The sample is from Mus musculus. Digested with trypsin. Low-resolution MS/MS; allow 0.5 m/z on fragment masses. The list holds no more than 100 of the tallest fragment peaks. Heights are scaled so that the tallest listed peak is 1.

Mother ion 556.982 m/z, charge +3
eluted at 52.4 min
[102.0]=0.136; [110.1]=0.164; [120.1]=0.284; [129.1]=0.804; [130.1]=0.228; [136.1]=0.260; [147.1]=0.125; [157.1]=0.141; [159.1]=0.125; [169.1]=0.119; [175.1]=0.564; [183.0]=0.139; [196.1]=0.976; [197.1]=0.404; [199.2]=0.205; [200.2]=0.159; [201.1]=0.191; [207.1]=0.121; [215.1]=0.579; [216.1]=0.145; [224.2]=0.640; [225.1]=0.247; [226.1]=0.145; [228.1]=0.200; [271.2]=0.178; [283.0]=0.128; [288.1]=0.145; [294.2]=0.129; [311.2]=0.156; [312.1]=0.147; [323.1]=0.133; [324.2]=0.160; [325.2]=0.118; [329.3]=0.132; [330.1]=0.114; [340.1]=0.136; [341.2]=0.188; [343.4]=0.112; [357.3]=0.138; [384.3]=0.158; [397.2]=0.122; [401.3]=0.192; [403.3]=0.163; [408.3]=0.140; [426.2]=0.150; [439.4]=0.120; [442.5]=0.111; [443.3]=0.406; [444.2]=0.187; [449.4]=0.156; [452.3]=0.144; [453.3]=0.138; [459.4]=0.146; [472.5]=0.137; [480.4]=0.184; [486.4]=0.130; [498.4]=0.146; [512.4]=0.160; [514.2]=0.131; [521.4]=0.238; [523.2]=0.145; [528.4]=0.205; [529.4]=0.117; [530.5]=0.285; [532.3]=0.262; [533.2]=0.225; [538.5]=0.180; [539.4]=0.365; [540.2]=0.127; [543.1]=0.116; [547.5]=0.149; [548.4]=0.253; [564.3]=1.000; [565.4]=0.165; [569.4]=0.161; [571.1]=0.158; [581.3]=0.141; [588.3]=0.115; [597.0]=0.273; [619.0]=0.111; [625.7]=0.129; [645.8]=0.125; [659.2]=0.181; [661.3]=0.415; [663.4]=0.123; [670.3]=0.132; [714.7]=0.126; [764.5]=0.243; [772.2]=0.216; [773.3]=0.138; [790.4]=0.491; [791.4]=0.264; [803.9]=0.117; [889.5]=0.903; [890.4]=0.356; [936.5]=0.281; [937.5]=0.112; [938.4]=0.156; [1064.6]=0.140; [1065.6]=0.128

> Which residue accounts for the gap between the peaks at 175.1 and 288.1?
A residue mass of 113.1, that of leucine or isoleucine (L/I), matches the observed gap of 113.0.

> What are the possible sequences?
ELSFKKGDTVYILR
Match confidence: 0.99
Competing matches: n/a

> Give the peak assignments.
102.0 a1, 120.1 imm(F), 136.1 imm(Y), 157.1 y1-H2O, 175.1 y1, 215.1 a2, 271.2 y2-NH3, 288.1 y2, 384.3 y3-NH3, 401.3 y3, 564.3 y4, 565.4 y4 iso1, 597.0 y10²⁺, 663.4 y5, 670.3 y11²⁺, 764.5 y6, 790.4 b7, 791.4 b7 iso1, 936.5 y8, 937.5 y8 iso1, 1064.6 y9

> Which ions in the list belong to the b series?
b7.

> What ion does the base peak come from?
m/z 564.3 is due to y4, that is, the last 4 residues (YILR), charge 1+.